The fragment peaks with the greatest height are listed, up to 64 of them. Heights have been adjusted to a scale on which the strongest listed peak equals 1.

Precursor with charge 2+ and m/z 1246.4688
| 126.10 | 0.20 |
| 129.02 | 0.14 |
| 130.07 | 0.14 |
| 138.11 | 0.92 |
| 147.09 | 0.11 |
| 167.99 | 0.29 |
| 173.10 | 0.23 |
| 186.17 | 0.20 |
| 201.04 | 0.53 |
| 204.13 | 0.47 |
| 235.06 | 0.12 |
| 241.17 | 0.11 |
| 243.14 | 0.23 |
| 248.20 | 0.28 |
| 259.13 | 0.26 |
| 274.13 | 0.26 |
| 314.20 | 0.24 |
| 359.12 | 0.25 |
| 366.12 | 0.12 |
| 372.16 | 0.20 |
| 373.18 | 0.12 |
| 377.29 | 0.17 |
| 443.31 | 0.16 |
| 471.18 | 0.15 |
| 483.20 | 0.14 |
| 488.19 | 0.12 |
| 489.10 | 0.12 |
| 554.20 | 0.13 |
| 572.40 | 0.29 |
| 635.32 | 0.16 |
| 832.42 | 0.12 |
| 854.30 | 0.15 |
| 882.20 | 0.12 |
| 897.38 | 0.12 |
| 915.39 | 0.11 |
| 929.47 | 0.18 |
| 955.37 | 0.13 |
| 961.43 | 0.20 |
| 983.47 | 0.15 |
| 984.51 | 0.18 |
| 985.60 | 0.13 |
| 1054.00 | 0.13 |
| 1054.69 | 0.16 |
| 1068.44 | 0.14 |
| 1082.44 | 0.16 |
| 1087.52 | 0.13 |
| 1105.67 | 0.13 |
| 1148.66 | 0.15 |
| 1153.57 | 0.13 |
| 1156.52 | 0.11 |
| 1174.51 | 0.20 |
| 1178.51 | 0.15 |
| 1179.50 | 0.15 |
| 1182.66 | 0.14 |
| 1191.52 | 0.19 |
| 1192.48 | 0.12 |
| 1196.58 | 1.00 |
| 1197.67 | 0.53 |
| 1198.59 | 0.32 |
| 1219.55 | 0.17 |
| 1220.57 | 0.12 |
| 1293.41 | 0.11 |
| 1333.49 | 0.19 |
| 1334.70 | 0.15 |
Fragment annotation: no ion series assigned
Suggested sequence: no peptide assigned
Precursor neutral mass: 2490.923 Da

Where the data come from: The sample material stems from Mus musculus. MS used: Orbitrap Fusion Lumos. Expect fragment mass errors of up to 0.5 m/z.